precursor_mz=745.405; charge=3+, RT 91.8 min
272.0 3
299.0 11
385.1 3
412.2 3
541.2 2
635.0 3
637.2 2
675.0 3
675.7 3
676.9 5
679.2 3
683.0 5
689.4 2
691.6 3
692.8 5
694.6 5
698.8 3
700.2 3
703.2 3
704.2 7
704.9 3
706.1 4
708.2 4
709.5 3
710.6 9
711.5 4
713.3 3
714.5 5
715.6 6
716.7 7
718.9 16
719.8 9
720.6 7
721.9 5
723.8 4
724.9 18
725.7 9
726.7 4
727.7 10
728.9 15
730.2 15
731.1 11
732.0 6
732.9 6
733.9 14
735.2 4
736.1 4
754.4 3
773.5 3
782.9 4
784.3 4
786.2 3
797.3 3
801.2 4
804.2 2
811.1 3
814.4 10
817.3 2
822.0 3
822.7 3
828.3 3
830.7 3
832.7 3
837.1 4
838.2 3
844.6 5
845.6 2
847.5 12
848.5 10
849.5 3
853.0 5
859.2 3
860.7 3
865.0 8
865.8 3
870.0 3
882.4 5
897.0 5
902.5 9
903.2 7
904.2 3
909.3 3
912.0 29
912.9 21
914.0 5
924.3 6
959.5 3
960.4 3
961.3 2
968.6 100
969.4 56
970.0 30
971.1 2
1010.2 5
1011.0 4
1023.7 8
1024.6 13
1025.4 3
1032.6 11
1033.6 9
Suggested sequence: (+57.02)-LQLETEIEALKEELLFMK
Probability correct: 0.85
Modifications: carbamidomethylation on the N-terminus; Elemental formula: C101H168N22O32S; Calculated mass: 2233.1916 Da; Explained intensity: 29%; Backbone bonds with an ion: 5 of 17; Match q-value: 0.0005; Order not fixed by the main ion series: T5-E12, E13-K18
Labelled peaks: {"847.5": "y14^2", "912.0": "y15^2", "968.6": "y16^2", "1032.6": "y17^2", "299.0": "b2", "727.7": "b12^2", "718.9": "b12-H2O^2", "970.0": "b16-H2O^2"}

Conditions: The sample: material: liver. The protease here was trypsin. Precursor fragmentation: CID. The fragment scans are low resolution (about ±0.5 m/z).